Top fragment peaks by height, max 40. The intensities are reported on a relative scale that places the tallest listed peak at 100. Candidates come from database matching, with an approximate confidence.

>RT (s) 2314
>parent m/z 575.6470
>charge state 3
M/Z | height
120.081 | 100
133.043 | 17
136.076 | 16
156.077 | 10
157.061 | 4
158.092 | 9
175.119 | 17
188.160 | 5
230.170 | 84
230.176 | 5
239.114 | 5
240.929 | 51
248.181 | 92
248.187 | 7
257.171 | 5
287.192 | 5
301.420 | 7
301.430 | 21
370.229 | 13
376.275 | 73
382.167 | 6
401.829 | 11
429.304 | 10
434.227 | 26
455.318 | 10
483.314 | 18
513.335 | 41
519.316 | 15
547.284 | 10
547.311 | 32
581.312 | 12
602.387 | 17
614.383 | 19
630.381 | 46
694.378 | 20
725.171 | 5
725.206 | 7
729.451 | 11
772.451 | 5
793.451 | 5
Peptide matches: {"(tmt)-GM(ox)IFVC(cam)SATHK(tmt)": "99%"}
Modified residues: a TMT 6/10/11-plex tag on the N-terminus, oxidation on M2, carbamidomethylation on C6 and a TMT 6/10/11-plex tag on K11; Calculated mass: 1723.9155 Da; Explained intensity: 61%; Bonds covered: 9 of 10; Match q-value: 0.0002; Protein: Splicing factor 3B subunit 3 (Sf3b3, Q921M3); Protein's organism: Mus musculus; Precursor neutral mass: 1723.919 Da; Order not shown by the fragments: S7-A8
Assignments: 120.08 = immonium F | 133.04 = immonium C(cam) | 230.17 = cleaved tag | 257.17 = y2^2 | 287.19 = b1 | 370.23 = b2-CH4SO | 376.28 = y1 | 434.23 = b2 | 483.31 = b3-CH4SO | 513.34 = y2 | 519.32 = a3 | 547.31 = b3 | 614.38 = y3 | 630.38 = b4-CH4SO | 694.38 = b4 | 729.45 = b5-CH4SO | 772.45 = y5 | 793.45 = b5

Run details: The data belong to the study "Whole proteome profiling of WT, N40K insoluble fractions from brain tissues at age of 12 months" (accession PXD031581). This one is from Mus musculus. Sample conditions: run type: fraction series; material: hippocampus; time: 12 months of age; extract: RIPA-insoluble fraction (8 M urea, 2% SDS); tmt mix: wild type and N40K transgenic; fraction: 36. The proteins had been digested by trypsin. MS instrument: Q Exactive HF | fragmentation: HCD.